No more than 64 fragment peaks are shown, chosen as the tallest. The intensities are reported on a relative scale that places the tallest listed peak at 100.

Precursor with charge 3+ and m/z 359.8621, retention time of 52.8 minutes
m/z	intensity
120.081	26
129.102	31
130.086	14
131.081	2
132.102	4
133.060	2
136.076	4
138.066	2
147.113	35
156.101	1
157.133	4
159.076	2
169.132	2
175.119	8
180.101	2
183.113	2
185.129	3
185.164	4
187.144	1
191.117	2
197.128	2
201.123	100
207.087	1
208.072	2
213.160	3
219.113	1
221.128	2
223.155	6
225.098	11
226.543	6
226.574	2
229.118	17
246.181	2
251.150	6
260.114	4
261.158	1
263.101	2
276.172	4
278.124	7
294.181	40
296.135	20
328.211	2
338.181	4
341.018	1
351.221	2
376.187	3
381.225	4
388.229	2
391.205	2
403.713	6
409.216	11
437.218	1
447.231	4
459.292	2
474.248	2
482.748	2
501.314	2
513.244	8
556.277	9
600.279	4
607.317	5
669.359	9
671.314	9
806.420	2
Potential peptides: {"IASHIFDFK": 0.99}
Molecular formula: C52H76N12O13
Precursor error: -0.9 ppm
Matched intensity: 49%
From protein: Formate hydrogenlyase subunit 3/multisubunit Na+/H+ antiporter, MnhD subunit (Ferpe_2016, H9UEX0)
Location: 442-450
Species: Fervidobacterium pennivorans
Order not shown by the fragments: F6-D7
Peak assignments: y1 +K 147.11, y2 +F 294.18, y4 +FD 556.28, y6 +HI 806.42, y6++ 403.71, y7++ +S 447.23, y8++ +A 482.75, b2 +IA 185.13, b4 +SH 409.22, y1-H2O 129.10, y1-NH3 130.09, y2-H2O 276.17, b4-H2O 391.21, a2 157.13, a4 381.23, int(ASH-H2O) 278.12, int(ASH) 296.14, int(SHI) 338.18, int(IFD) 376.19, int(HIFD) 513.24, F immonium 120.08

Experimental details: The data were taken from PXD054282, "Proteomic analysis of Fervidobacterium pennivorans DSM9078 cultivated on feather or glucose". This sample is of Fervidobacterium pennivorans DSM 9078 origin. Experimental condition: strain: DSM 9078; genome: CP003260. The proteins had been digested by trypsin. The instrument in this experiment was Orbitrap Exploris 480.